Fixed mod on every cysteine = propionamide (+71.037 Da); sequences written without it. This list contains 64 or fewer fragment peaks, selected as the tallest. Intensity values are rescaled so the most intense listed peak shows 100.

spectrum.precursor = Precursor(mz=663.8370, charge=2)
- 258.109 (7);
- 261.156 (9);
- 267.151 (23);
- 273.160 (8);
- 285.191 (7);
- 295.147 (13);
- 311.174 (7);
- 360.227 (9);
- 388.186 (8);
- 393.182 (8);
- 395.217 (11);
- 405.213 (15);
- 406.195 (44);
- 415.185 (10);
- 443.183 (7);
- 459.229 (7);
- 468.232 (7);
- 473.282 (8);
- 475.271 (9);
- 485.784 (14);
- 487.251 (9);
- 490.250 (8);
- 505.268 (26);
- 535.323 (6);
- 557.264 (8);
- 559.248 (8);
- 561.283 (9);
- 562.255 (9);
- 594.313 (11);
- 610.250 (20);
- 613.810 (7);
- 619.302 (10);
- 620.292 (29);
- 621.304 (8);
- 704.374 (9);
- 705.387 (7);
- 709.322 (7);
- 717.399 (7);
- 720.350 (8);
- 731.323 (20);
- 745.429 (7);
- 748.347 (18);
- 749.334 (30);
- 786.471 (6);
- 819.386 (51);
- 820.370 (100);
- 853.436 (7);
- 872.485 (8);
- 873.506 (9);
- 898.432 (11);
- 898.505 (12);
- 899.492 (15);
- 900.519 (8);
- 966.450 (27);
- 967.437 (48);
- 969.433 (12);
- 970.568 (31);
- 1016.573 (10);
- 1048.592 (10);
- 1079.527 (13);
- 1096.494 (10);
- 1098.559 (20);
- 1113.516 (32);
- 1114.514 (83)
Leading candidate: LVFFAEDVGSN[Deamidated]K
Confidence in the match: 80%
Precursor neutral mass: 1325.659 Da
Annotation: 820.370 (y8), 1114.514 (y10), 967.437 (y9), 406.195 (y4), 749.334 (y7), 620.292 (y6), 505.268 (y5), 267.151 (internal FF-CO), 731.323 (y7-H2O), 295.147 (internal FF), 1096.494 (y10-H2O), 415.185 (internal AEDV), 487.251 (y5-H2O), 360.227 (b3), 388.186 (y4-H2O)

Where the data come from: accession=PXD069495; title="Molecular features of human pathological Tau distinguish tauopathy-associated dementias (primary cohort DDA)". The biological material was derived from Homo sapiens. Protein digestion was performed with trypsin. Recorded on timsTOF Pro.